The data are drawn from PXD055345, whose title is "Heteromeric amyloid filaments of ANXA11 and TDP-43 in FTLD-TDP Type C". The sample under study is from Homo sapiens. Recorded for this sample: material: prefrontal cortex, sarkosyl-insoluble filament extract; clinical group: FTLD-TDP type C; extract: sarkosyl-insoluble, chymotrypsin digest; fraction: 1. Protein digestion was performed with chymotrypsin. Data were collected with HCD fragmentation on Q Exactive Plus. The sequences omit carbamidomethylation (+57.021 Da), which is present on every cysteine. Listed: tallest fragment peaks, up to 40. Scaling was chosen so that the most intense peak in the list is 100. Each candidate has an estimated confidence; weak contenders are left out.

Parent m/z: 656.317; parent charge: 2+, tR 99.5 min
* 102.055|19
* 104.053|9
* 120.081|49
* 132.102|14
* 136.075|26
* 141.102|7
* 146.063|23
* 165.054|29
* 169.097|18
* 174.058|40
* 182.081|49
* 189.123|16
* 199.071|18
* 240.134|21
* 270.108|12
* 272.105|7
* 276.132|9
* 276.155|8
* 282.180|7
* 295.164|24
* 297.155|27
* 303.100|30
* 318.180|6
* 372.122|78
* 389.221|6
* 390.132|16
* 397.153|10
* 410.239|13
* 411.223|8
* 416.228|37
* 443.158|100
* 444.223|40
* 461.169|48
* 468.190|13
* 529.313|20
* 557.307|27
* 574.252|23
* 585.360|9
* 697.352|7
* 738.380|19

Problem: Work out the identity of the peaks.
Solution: 102.06: imm(E) | 104.05: imm(M) | 120.08: imm(F) | 136.08: imm(Y) | 141.10: internal PA-CO | 146.06: a1 | 169.10: internal PA | 174.06: b1 | 182.08: y1 | 240.13: internal PAA | 276.13: internal AGF | 282.18: internal ALP | 295.16: y2 | 297.16: internal PAAG | 303.10: b2 | 318.18: internal GFL | 372.12: b3-H2O | 390.13: b3 | 443.16: b4-H2O | 444.22: internal PAAGF | 461.17: b4 | 557.31: internal PAAGFL | 574.25: b5 | 738.38: y7

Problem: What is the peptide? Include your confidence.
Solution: [Acetyl]-MESALPAAGFLY - 0.99

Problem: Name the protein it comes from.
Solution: Very-long-chain 3-oxoacyl-CoA reductase (HSD17B12, Q53GQ0), residues 1 to 12.

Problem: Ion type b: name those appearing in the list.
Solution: b1, b2, b3, b4 and b5.

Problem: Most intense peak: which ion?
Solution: Assignment for m/z 443.158: b4-H2O, i.e. the first 4 residues (MESA), charge 1+ after loss of water.

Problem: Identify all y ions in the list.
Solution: y1, y2 and y7.